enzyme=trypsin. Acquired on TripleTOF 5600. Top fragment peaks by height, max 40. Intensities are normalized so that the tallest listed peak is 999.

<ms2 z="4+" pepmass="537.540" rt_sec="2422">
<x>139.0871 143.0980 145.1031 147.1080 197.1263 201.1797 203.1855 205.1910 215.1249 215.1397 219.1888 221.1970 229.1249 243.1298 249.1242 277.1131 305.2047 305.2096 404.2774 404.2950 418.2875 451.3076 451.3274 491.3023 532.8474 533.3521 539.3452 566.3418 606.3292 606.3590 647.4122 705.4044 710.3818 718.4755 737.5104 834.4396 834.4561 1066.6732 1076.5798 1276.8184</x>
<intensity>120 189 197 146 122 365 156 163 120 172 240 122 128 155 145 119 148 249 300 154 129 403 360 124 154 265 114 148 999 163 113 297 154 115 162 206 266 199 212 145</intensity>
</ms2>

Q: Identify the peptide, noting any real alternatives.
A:
1. [+304.2054]-VSDVELEFLTGSDK[+304.2054] | near certain

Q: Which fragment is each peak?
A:
606.3292,b3
451.3274,y1
404.2774,b1
705.4044,b4
834.4561,b5
305.2096,cleaved tag
1076.5798,b7
710.3818,y4
566.3418,y2
491.3023,b2

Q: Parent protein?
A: fructokinase (Ahy_A08g039047, A0A445BV50), residues 205 to 218.